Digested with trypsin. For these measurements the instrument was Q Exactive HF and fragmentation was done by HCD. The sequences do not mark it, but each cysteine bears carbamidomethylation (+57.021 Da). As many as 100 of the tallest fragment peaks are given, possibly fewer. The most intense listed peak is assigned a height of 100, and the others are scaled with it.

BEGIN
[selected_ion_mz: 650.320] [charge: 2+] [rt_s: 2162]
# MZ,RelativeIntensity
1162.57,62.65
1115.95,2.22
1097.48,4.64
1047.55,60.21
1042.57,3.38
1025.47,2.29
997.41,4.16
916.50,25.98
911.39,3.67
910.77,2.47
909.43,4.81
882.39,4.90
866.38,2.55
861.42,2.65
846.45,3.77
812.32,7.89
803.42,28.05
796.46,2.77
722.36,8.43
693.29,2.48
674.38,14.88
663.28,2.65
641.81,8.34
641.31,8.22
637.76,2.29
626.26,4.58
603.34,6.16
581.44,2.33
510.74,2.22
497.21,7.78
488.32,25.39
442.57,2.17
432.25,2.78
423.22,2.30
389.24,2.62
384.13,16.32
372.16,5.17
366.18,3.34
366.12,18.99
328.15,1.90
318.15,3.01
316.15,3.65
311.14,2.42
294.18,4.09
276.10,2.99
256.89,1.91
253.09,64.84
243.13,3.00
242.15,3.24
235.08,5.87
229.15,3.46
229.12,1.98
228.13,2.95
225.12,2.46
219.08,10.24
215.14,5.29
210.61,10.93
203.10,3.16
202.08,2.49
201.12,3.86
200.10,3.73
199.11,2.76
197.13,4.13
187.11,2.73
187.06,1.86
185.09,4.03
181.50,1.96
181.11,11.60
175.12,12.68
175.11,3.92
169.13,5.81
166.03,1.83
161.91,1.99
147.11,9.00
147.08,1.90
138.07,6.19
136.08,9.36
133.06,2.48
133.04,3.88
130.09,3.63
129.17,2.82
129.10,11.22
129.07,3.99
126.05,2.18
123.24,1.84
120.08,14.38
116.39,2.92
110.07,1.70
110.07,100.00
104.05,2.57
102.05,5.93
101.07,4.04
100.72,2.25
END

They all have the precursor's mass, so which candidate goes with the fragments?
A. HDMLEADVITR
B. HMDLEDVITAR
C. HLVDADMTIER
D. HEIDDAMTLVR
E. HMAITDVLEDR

Answer: A (HDMLEADVITR).

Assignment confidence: almost certain, 99%
Ions assigned:
immonium E 102.05
immonium M 104.05
immonium H 110.07
y1 175.12
int. IT-18 197.13
int. IT 215.14
int. LE-18 225.12
b2-18 235.08
int. LE 243.13
b2 253.09
b3-18 366.12
b3 384.13
y3 389.24
y4 488.32
b4 497.21
y5 603.34
b5 626.26
prec-18(2+) 641.31
prec-18(2+) 13C 641.81
y6 674.38
y7 803.42
b7 812.32
b8 911.39
y8 916.50
y9 1047.55
y10 1162.57